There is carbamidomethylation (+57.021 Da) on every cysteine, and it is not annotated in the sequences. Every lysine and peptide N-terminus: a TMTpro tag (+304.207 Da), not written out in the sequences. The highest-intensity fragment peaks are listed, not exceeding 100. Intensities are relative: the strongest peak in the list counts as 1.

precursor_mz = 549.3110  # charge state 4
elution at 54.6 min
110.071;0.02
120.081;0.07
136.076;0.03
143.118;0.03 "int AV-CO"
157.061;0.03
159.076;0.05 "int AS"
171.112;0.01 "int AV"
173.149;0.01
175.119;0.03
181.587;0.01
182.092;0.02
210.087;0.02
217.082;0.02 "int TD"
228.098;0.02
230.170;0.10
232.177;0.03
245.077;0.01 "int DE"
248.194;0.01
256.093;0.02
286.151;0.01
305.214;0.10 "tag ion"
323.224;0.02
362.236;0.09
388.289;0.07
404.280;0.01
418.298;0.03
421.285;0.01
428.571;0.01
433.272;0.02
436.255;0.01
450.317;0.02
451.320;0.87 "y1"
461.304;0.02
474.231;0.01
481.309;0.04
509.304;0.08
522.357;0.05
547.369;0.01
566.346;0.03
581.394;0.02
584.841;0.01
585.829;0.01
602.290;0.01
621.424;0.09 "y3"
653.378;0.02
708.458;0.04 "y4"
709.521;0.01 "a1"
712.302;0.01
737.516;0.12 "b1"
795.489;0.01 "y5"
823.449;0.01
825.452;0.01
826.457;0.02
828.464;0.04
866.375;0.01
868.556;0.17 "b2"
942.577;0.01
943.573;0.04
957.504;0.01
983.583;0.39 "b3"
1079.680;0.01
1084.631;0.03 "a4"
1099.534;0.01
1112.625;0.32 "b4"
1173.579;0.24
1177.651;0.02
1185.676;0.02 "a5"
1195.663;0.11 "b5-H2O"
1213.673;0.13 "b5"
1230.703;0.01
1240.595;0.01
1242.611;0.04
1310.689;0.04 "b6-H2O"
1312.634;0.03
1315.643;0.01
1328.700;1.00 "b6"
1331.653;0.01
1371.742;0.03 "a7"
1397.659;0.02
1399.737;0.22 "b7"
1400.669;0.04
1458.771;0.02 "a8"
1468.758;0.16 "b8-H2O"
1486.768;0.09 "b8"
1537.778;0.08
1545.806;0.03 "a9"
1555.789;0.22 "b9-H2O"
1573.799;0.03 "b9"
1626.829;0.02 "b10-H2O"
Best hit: KMDETDASSAVK (almost certain, 98%)
Monoisotopic mass: 2193.2133 Da; Mass error: +0.7 ppm; Explained intensity: 71%; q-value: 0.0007; From protein: TAR DNA-binding protein 43 (Tardbp, Q921F2); Protein positions: 84-95; Observed mass: 2193.215 Da

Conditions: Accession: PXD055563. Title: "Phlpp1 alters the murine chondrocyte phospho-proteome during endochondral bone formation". This sample is of Mus musculus origin. Conditions of this sample: material: chondrocytes; extract: total protein (unenriched); fraction: 04. Protease used: trypsin. Instrument | Orbitrap Fusion Lumos.